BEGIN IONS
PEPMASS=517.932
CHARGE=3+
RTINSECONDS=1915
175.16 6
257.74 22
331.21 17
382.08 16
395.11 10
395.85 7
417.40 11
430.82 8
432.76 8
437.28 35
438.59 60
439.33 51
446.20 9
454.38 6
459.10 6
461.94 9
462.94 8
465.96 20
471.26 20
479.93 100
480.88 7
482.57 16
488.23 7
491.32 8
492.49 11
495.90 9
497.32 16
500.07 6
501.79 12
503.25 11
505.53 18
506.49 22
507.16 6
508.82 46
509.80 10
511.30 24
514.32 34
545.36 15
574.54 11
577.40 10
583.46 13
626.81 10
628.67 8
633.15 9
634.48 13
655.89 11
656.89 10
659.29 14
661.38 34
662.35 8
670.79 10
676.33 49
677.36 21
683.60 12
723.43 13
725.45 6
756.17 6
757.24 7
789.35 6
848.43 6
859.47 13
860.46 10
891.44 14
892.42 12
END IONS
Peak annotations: {"438.59": "y7 2+", "676.33": "b6", "437.28": "b8-H2O 2+", "514.32": "y4", "661.38": "y5", "257.74": "y4 2+", "677.36": "b6 M+1", "331.21": "y5 2+", "497.32": "y4-NH3", "545.36": "y9 2+", "891.44": "b8", "683.60": "y11 2+", "417.40": "y3", "395.11": "y6 2+", "577.40": "b5", "626.81": "y10 2+", "446.20": "b8 2+", "662.35": "y5 M+1", "488.23": "y8 2+", "789.35": "y6", "175.16": "y1"}
Rank 1: ADLYNVSQFPIER
Match probability: 0.99
Modifications: none; Elemental formula: C70H106N18O22; Monoisotopic mass: 1550.7729 Da; Bond coverage: 10 of 12; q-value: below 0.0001; Measured neutral mass: 1550.774 Da

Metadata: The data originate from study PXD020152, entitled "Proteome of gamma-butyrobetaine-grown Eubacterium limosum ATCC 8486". Source species: Eubacterium limosum. Recorded for this sample: strain: ATCC 8486; genome: CP019962.1; material: cells; treatment: gamma-butyrobetaine as growth substrate; dose: 50 mM; medium: defined anaerobic low salt medium. The protease here was trypsin. The measurements were made on Orbitrap Fusion. The fragment scans are low resolution (about ±0.5 m/z).